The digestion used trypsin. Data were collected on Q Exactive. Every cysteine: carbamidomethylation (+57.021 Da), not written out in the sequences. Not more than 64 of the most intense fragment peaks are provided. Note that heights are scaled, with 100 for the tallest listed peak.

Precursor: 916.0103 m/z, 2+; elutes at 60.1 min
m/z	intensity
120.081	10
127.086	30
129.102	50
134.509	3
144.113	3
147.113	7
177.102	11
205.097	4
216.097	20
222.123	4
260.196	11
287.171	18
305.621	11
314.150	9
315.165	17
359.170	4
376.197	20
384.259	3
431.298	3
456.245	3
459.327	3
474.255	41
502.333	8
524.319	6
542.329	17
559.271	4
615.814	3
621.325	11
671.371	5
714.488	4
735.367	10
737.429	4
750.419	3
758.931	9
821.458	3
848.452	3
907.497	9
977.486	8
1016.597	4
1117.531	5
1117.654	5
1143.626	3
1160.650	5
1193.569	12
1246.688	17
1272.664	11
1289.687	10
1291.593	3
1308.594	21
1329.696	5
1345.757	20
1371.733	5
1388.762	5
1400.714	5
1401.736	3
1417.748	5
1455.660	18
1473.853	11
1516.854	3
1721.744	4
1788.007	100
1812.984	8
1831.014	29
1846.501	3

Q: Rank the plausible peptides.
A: SAGVKVETTEDLVAK(+43.01)LK (probable, 90%)

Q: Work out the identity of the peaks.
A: [(129.102, "y1-H2O"), (147.113, "y1"), (216.097, "b3"), (260.196, "y2"), (287.171, "a4"), (315.165, "b4"), (384.259, "int GVKV"), (431.298, "y3"), (502.333, "y4"), (524.319, "b6-H2O"), (542.329, "b6"), (559.271, "b11++"), (615.814, "b12++"), (671.371, "b7"), (714.488, "y6"), (750.419, "y13-NH3++"), (758.931, "y13++"), (907.497, "parent-NH3++"), (1117.531, "b11"), (1143.626, "y10-NH3"), (1160.650, "y10"), (1272.664, "y11-NH3"), (1289.687, "y11"), (1329.696, "b13"), (1371.733, "y12-NH3"), (1388.762, "y12"), (1400.714, "b14"), (1516.854, "y13"), (1831.014, "parent")]

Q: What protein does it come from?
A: Electron transfer flavoprotein subunit beta (Etfb, Q9DCW4), residues 234 to 250.

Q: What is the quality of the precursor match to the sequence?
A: That is an error of -2.1 ppm, since the calculated m/z is 916.0122.

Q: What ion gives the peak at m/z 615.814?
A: m/z 615.814: b12++, the first 12 residues (SAGVKVETTEDL), charge 2+.